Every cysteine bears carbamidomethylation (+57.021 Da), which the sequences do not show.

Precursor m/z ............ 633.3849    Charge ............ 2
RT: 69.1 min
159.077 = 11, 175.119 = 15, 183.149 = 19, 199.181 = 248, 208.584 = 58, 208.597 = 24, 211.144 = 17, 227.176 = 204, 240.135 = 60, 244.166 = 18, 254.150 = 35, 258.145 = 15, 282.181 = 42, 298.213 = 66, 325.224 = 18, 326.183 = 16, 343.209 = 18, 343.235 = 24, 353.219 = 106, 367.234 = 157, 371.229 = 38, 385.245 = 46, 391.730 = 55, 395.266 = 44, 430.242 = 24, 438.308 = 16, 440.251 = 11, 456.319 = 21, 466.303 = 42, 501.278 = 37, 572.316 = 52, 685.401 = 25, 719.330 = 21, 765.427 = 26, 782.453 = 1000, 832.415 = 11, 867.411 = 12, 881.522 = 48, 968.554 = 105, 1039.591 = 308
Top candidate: IIASVPLAASPAR
Reliability: 0.99
Modifications: none
Calculated mass: 1264.7503 Da
Precursor mass error: +3.9 ppm
Matched intensity: 90%
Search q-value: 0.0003
From protein: Neuronal pentraxin receptor (Nptxr, Q99J85)
Species: Mus musculus
Observed mass: 1264.755 Da
Peptide ends: one end was not made by the enzyme
Order taken from the database: P11-A12
What each peak is:
159.08  int. AS
175.12  y1+
183.15  int. PL-CO
199.18  a2+
211.14  int. PL
227.18  b2+
240.14  int. ASV-H2O
258.15  int. ASV
282.18  int. PLA
298.21  b3+
326.18  y3-NH3+
343.21  y3+
353.22  int. PLAA
367.23  b4-H2O+
371.23  int. IASV
385.25  b4+
391.73  y8++
430.24  y4+
440.25  int. PLAAS
466.30  b5-H2O+
501.28  y5+
572.32  y6+
685.40  y7+
765.43  y8-NH3+
782.45  y8+
881.52  y9+
968.55  y10+
1039.59  y11+

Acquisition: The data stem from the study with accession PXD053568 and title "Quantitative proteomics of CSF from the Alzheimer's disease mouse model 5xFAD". The analysed material came from Mus musculus. The study tests how amyloid pathology in the 5xFAD Alzheimer's disease mouse model changes the cerebrospinal fluid proteome, using an improved CSF collection method. CSF from 7-month-old 5xFAD mice and wild-type littermates (n = 5 each) was analysed by label-free LC-MS/MS with both data-dependent and data-independent acquisition. The sample: material: cerebrospinal fluid. The protease used was trypsin. Spectra from Q Exactive HF, fragmentation method HCD.